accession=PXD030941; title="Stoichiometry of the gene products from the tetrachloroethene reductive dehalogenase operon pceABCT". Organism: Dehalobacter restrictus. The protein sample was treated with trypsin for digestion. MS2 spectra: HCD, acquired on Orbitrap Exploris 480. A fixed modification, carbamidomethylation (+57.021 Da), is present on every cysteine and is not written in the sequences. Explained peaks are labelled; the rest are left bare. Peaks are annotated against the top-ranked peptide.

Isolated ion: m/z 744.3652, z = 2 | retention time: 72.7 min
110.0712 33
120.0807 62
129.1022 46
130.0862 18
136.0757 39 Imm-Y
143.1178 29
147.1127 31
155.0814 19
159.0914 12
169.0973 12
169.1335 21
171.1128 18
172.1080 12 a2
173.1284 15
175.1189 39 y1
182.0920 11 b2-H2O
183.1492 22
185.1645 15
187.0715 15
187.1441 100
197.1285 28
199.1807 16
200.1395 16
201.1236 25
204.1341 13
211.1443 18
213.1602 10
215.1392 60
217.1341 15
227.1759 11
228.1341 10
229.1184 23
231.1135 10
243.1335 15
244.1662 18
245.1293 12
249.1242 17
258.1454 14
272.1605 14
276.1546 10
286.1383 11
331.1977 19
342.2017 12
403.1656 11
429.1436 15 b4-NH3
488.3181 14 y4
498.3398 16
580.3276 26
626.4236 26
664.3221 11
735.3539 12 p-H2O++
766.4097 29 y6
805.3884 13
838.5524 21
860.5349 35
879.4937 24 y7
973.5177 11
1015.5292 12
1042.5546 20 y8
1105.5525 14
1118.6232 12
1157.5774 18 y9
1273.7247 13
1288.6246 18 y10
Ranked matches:
#1 QAMDYLYDLISR (0.99)
Mods: none
Chemical formula: C66H102N16O21S
Error: +2.2 ppm
Share of listed intensity explained: 19%
Cleavages seen: 7 of 11
From protein: DNA mismatch repair protein MutS (mutS, A0A857DK24)
Organism: Dehalobacter restrictus
Precursor neutral mass: 1486.716 Da